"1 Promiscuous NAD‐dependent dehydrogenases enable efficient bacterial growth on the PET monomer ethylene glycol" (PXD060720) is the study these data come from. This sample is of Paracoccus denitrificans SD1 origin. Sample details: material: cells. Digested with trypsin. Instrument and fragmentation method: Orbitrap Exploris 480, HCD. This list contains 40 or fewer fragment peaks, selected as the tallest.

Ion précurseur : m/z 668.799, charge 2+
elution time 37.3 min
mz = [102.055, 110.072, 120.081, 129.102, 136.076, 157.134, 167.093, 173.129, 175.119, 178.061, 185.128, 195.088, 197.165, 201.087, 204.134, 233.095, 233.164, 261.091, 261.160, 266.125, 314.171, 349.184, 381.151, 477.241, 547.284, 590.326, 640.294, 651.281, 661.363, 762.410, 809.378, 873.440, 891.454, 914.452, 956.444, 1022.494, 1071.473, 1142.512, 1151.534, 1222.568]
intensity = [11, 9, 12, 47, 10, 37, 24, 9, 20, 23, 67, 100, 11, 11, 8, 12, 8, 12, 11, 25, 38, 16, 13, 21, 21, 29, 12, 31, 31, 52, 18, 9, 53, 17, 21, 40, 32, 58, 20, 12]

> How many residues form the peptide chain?
It has 12 residues.

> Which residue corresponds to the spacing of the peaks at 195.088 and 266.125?
The two peaks differ by 71.037; this matches alanine (A), residue mass 71.037.

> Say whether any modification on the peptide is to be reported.
Negative.

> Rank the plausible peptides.
GHADFFDTAAER
Reliability: confident

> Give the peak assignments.
ion	m/z
y1	175.119
y5	547.284
y7	809.378
y8	956.444
y9	1071.473
y10	1142.512
y11++	640.294
b2	195.088
b3	266.125
b4	381.151
a2	167.093
immonium E	102.055
immonium H	110.072
immonium F	120.081

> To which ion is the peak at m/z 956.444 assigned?
The peak at m/z 956.444 is the ion y8, which here means the last 8 residues (FFDTAAER), charge 1+.

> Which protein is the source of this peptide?
Glycosyltransferase 61 catalytic domain-containing protein (Pden_1294, A1B1K5), residues 18 to 29.

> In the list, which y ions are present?
y1, y5, y7, y8, y9, y10 and y11.